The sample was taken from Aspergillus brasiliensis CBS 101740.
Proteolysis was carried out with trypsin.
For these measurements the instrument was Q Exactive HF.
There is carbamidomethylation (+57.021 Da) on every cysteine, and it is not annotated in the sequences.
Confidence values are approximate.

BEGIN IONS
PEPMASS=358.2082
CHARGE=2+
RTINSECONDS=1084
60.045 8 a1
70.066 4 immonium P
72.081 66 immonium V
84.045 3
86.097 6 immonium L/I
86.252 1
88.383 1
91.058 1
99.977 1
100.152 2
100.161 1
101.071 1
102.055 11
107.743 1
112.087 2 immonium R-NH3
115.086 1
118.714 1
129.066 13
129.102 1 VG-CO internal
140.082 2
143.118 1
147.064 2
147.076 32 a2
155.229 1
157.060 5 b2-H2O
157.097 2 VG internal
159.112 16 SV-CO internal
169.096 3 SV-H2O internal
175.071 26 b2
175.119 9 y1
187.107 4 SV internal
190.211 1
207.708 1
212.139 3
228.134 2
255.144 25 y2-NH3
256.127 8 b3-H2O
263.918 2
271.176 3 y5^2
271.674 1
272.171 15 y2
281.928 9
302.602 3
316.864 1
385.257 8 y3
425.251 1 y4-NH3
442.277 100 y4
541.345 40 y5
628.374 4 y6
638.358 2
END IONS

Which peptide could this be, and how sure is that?
SSVGLPR - 0.99

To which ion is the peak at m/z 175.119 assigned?
The ion observed at m/z 175.119 is y1. It represents the last residue (R), charge 1+.

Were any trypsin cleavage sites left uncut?
Count: 0.